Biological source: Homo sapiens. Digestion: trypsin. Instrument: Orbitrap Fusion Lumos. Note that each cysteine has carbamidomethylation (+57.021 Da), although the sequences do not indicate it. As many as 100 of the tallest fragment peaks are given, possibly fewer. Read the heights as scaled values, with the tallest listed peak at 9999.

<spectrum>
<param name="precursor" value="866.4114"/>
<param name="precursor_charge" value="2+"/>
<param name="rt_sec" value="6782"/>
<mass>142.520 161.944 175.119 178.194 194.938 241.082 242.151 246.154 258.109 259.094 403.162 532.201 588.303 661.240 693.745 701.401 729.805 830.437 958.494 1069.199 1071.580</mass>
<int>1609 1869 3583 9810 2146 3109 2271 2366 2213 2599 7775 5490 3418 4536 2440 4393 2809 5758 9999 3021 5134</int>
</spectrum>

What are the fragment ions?
175.119: y1+
246.154: y2+
588.303: y5+
701.401: y6+
830.437: y7+
958.494: y8+
1071.580: y9+
403.162: b3+
532.201: b4+
661.240: b5+
241.082: int. EE-H2O
242.151: int. IQ
258.109: int. QE
259.094: int. EE

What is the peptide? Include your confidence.
[-17.0265]-QYQEEIQELNEVAR
Probability: 99%

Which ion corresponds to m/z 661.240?
Peak at m/z 661.240, assigned b5+: the first 5 residues (QYQEE), charge 1+.

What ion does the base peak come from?
The ion observed at m/z 958.494 is y8+. It represents the last 8 residues (QELNEVAR), charge 1+.